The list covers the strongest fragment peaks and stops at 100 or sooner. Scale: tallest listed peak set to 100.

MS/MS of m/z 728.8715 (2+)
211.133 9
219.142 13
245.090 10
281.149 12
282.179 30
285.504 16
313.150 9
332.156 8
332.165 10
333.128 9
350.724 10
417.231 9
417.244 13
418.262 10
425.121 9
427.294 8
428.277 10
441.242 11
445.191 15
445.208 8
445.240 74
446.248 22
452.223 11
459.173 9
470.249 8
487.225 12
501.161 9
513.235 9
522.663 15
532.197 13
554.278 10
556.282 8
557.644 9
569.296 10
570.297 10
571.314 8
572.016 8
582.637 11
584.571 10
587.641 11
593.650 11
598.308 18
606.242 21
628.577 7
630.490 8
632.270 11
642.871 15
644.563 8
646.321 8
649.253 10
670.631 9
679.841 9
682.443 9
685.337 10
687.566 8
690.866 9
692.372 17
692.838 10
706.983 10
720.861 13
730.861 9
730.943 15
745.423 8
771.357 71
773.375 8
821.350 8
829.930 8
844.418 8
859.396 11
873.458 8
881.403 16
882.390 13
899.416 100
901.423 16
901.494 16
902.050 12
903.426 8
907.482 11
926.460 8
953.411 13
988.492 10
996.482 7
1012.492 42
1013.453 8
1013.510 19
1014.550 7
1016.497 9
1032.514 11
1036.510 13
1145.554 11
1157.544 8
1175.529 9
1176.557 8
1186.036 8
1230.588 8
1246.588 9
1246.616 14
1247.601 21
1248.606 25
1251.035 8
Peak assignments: 441.242 (y3); 569.296 (y4); 771.357 (y6); 899.416 (y7); 1012.492 (y8); 1246.616 (y10); 282.179 (b3); 445.240 (b4); 1016.497 (b9); 881.403 (y7-H2O); 882.390 (y7-NH3); 1157.544 (y9-H2O); 1145.554 (b10-H2O); 417.244 (a4); 988.492 (a9)
Candidate: [+26.0157]-IAAYIQSDQFFK - fairly confident, 90%
PTMs: an acetaldehyde adduct on the N-terminus; Observed mass: 1455.728 Da; Residues whose order the peaks leave open: I1-A2, S7-D8, F10-K12

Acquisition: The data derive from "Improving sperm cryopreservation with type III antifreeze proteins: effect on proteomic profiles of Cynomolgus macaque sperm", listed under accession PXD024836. Experimental condition: organism: Macaca fascicularis; material: sperm. Proteolysis: trypsin. The instrument was timsTOF Pro.